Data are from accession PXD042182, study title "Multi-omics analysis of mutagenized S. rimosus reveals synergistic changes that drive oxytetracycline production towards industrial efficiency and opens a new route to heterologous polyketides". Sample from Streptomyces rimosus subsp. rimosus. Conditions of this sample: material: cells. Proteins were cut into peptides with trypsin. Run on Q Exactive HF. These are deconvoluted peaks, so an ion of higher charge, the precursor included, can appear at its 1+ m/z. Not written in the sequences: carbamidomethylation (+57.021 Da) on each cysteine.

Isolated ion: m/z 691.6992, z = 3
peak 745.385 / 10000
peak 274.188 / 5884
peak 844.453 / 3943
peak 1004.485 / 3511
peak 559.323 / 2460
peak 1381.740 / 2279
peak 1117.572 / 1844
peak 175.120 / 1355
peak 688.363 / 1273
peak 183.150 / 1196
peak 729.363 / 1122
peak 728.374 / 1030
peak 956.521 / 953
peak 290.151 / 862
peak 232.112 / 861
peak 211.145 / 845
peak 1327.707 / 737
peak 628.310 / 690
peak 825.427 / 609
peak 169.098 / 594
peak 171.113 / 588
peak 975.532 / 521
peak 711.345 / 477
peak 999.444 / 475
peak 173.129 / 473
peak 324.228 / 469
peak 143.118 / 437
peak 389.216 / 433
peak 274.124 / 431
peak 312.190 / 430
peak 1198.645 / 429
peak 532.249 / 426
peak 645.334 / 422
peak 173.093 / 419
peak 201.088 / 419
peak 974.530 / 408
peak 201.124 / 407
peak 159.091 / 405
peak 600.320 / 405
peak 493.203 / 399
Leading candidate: AAFANGLTPILCVGEGLDVR
Est. probability: 99%
Formula: C91H149N25O28S
Explained intensity: 82%
Backbone bonds with an ion: 13 of 19
Protein match: Triosephosphate isomerase (tpiA2, A0ABY3ZA78)
Taxon: Streptomyces rimosus
Labelled peaks: internal-GL-CO = 143.118, internal-GL = 171.113, y1 = 175.120, internal-PI-CO = 183.150, internal-PI = 211.145, internal-LC = 274.124, y2 = 274.188, b3 = 290.151, internal-LTP = 312.190, internal-PIL = 324.228, y3 = 389.216, b6 = 532.249, y5 = 559.323, b7-NH3 = 628.310, b7 = 645.334, y6 = 688.363, b8-H2O = 728.374, b8-NH3 = 729.363, y7 = 745.385, b9-H2O = 825.427, y8 = 844.453, b10 = 956.521, y9 = 1004.485, y10 = 1117.572, y12 = 1327.707